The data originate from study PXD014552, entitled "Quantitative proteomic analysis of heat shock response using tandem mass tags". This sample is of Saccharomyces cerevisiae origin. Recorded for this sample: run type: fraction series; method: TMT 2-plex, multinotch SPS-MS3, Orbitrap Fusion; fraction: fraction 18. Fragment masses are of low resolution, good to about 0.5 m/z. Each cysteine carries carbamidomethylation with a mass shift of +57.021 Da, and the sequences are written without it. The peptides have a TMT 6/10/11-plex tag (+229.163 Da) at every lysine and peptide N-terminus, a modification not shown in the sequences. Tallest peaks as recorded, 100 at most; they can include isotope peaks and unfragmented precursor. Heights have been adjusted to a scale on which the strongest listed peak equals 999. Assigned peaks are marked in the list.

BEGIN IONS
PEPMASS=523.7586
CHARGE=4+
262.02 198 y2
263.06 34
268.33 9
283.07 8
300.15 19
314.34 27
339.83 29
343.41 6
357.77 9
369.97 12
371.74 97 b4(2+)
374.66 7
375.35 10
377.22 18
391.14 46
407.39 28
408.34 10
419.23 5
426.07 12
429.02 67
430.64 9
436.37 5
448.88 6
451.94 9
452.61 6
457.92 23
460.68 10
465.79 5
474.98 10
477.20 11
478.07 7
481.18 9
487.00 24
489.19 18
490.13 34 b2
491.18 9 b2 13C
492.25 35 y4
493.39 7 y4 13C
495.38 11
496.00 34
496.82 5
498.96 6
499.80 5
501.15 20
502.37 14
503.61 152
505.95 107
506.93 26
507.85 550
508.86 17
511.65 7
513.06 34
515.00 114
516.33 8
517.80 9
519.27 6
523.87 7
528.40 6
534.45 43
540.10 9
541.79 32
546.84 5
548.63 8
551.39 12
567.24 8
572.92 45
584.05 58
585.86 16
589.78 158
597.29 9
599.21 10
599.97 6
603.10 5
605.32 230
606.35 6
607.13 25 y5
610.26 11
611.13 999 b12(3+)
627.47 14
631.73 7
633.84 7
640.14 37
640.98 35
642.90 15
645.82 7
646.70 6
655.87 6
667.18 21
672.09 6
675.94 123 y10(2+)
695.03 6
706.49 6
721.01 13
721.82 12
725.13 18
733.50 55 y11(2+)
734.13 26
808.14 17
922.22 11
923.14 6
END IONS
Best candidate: LM[+15.9949]HDAKNSNDDDSR
Probability correct: 99%
Modifications: oxidation on M2
Monoisotopic mass: 2091.0057 Da
Mass error: -0.2 ppm
Bond coverage: 6 of 13
Source protein: C-22 sterol desaturase ERG5 (ERG5, P54781)
Protein positions: 302-315
Order not fixed by the main ion series: L1-M2, A5-N9, S13-R14